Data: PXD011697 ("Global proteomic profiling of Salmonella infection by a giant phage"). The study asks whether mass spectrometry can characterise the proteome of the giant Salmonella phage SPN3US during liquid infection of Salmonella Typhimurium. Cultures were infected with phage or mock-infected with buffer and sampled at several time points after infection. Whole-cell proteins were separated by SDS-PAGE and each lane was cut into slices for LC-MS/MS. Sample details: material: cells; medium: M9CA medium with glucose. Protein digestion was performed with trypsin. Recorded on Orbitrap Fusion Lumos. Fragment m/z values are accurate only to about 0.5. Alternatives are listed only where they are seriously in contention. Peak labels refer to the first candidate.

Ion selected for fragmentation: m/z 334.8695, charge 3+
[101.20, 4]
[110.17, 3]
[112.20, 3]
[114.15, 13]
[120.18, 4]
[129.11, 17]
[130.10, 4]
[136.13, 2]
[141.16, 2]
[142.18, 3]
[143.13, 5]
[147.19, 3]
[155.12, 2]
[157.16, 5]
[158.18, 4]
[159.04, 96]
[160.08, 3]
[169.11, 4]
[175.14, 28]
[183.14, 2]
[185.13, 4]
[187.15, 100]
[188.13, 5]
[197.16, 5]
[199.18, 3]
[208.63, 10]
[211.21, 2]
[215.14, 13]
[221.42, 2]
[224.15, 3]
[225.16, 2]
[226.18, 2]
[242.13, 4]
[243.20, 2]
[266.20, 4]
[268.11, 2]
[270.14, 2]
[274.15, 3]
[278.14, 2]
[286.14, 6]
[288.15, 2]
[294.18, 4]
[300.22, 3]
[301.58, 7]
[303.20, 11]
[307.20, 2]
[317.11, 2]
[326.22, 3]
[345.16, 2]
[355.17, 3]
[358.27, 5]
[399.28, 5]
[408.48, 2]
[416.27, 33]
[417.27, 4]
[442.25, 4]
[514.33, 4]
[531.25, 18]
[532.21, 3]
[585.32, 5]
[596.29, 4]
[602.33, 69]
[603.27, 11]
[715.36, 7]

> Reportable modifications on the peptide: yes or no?
No, none to report.

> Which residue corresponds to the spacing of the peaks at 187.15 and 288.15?
Observed 101.00, residue mass 101.05, matched to threonine (T).

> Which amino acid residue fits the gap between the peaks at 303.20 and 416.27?
Measured gap 113.07 versus residue mass 113.08: a match to leucine or isoleucine (L/I).

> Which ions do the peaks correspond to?
y1 +R at 175.14 | y2 +K at 303.20 | y3 +L at 416.27 | y3 2+ at 208.63 | y4 +D at 531.25 | y4 2+ at 266.20 | y5 +A at 602.33 | y6 +L at 715.36 | y6 2+ at 358.27 | b2 +SV at 187.15 | b3 +T at 288.15 | y3-NH3 at 399.28 | b2-H2O at 169.11 | b3-H2O at 270.14 | a2 at 159.04 | y3 isotope at 417.27 | y4 isotope at 532.21 | y5 isotope at 603.27

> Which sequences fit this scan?
SVTLADLKR (confident, 99%)

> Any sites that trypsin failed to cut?
Missed cleavages: 1; C-terminal to K8.